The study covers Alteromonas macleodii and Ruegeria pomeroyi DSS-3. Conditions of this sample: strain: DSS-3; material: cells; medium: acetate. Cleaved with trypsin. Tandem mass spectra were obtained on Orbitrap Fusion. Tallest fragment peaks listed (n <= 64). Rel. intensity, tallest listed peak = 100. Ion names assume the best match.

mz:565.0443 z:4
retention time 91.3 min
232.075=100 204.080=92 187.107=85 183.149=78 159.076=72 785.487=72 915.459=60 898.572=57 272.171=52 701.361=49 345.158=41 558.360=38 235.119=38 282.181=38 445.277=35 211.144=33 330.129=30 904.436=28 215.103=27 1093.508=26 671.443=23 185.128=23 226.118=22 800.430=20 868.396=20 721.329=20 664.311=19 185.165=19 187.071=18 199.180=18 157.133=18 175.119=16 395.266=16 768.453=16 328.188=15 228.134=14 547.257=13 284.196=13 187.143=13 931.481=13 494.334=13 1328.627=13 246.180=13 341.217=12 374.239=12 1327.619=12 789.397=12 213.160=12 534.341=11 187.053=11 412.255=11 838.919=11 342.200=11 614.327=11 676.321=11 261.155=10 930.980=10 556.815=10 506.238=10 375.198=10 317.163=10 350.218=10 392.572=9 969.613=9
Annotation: a(2) = 159.076, b(2) = 187.071, y(2) = 261.155, y(3) = 375.198, y(4) = 506.238, y(10)^2 = 547.257, y(6) = 664.311, y(7) = 721.329, y(15)^2 = 838.919, y(8) = 868.396, y(17)^2 = 930.980, y(17)^2 M+1 = 931.481, y(10) = 1093.508, y(12) = 1327.619, y(12) M+1 = 1328.627
Best match: DAPIAIVLHPHPQFGGTMNNK
Match confidence: very strong
Alternative assignments: none close
Molecular formula: C101H157N29O28S
Monoisotopic mass: 2256.1474 Da
Error: +0.3 ppm
Explained intensity: 17%
Bonds covered: 11 of 20
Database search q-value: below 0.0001
From protein: Xaa-Pro dipeptidyl-peptidase-like domain-containing protein (SPO2026, Q5LRU8)
Location: 24-44
Probable second peptide in the scan: C(+57.02)AINLLAQVK (2+, m/z 565.32): b(2) = 232.075, y(2) = 246.180, b(3) = 345.158, y(3) = 374.239, y(4) = 445.277, y(5) = 558.360, y(6) = 671.443, y(7) = 785.487, y(8) = 898.572, y(9) = 969.613